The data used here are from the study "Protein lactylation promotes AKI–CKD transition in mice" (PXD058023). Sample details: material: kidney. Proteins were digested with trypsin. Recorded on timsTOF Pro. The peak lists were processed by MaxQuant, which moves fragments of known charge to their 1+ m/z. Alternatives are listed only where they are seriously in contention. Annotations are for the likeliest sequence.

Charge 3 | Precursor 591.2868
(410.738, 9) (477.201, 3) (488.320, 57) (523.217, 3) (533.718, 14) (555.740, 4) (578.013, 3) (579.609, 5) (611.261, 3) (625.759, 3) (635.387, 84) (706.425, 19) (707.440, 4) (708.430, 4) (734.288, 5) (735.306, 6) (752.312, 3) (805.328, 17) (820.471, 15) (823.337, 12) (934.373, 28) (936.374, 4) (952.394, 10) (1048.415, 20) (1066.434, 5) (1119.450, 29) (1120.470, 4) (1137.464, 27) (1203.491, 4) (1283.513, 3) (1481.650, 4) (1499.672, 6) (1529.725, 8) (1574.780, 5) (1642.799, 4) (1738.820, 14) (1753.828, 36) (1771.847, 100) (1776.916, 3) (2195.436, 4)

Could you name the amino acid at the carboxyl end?
Residue: arginine (R).

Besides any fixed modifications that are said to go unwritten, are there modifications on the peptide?
Yes, namely carbamidomethylation on C3 and hydroxyisobutyrylation on K12.

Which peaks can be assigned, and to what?
1771.847 (p), 635.387 (y4), 488.320 (y3), 1119.450 (b10-H2O), 934.373 (b8-H2O), 1137.464 (b10), 1048.415 (b9-H2O), 706.425 (y5), 805.328 (b7-H2O), 820.471 (y6), 533.718 (b9^2), 823.337 (b7), 952.394 (b8), 410.738 (y6^2), 1529.725 (y12), 734.288 (b6-H2O), 1066.434 (b9), 1642.799 (y13), 1481.650 (b12-NH3), 752.312 (b6)

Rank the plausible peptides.
1. ELC[Carbamidomethyl]HPDAENAFK[hydroxyisobutyryl]VR | 90%

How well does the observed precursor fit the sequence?
The deviation from the calculated m/z of 591.2859 is +1.5 ppm.